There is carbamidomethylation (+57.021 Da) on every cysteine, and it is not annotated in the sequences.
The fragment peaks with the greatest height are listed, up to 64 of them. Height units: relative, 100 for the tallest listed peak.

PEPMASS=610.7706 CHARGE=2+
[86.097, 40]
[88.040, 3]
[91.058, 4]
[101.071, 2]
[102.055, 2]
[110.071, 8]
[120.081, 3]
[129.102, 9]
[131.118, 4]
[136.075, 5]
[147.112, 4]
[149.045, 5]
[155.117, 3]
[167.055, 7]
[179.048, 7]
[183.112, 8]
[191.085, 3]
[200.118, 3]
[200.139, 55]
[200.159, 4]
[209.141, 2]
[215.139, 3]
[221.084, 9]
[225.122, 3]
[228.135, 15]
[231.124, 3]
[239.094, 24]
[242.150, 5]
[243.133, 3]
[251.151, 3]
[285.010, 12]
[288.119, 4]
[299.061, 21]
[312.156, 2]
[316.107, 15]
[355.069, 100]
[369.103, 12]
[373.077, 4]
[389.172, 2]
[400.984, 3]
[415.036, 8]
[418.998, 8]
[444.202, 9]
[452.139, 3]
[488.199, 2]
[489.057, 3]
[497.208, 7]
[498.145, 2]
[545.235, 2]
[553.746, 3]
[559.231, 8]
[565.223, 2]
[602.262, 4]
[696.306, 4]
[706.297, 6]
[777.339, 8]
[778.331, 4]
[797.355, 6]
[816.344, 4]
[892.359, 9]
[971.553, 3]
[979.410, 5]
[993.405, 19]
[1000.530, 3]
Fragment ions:
- 86.10: L/I immonium
- 88.04: D immonium
- 110.07: H immonium
- 120.08: F immonium
- 179.05: y1
- 200.14: a2
- 215.14: int LT
- 228.14: b2
- 288.12: int TDA
- 312.16: b3-NH3
- 316.11: y2
- 389.17: y6++
- 444.20: b4
- 488.20: y8-H2O++
- 497.21: y8++
- 545.24: y9-NH3++
- 553.75: y9++
- 559.23: y4
- 602.26: p-NH3++
- 706.30: y5
- 777.34: b7
- 892.36: y7
- 993.41: y8
Best match: NLTDAFDKHC 0.99
PTMs: only the fixed ones
Formula: C51H77N15O18S
Calculated monoisotopic mass: 1219.5292 Da
Matched intensity: 42%
Bond coverage: 9 of 9
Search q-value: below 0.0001
From protein: YphP (BATR1942_08780, A0ABM5LXP6)
Protein positions: 135-144
Taxon: Bacillus atrophaeus
Measured neutral mass: 1219.527 Da
Residues the ladder does not order: none

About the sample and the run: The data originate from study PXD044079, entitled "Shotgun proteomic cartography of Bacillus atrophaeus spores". The sample was sourced from Bacillus atrophaeus ATCC 9372. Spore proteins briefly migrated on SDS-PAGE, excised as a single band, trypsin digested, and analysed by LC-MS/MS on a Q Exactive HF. Recorded for this sample: strain: ATCC 9372; material: spores; extract: SDS-PAGE single band, trypsin digest. The enzyme used for digestion was trypsin. Instrument of acquisition: Q Exactive HF.